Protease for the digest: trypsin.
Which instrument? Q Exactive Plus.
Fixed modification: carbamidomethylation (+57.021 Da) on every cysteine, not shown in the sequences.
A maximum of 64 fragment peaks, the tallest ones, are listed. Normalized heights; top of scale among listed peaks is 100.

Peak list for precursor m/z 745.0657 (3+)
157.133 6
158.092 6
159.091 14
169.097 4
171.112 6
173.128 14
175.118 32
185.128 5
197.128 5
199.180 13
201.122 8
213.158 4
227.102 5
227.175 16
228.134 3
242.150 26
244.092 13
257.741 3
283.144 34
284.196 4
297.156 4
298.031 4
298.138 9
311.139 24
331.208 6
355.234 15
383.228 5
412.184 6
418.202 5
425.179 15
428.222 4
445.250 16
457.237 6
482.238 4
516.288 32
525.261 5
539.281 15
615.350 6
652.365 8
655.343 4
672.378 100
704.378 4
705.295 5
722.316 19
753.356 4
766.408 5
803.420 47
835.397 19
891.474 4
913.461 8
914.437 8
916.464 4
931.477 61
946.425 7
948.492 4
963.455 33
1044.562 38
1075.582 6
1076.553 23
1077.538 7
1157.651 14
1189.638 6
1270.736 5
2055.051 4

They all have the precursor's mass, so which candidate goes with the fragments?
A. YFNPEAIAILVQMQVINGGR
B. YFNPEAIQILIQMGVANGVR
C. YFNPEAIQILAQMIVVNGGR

B
Totals of matched b and y ions: 7 for A, 18 for B and 11 for C.

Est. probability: 0.99
Fragment ions: AI-CO internal (157.133), y1-NH3+ (158.092), VA internal (171.112), y1+ (175.118), AI internal (185.128), IL-CO internal (199.180), PE internal (227.102), IL internal (227.175), GVA internal (228.134), IQ internal (242.150), a2+ (283.144), PEA internal (298.138), b2+ (311.139), y3+ (331.208), IQI internal (355.234), NPEA internal (412.184), b3+ (425.179), y4-NH3+ (428.222), y4+ (445.250), y5+ (516.288), PEAIQ internal (539.281), y6+ (615.350), PEAIQI internal (652.365), y7-NH3+ (655.343), y7+ (672.378), b6-NH3+ (705.295), b6+ (722.316), y8+ (803.420), b7+ (835.397), y9-NH3+ (914.437), y9+ (931.477), b8-NH3+ (946.425), b8+ (963.455), y10+ (1044.562), b9+ (1076.553), y11+ (1157.651), b10+ (1189.638), y12+ (1270.736)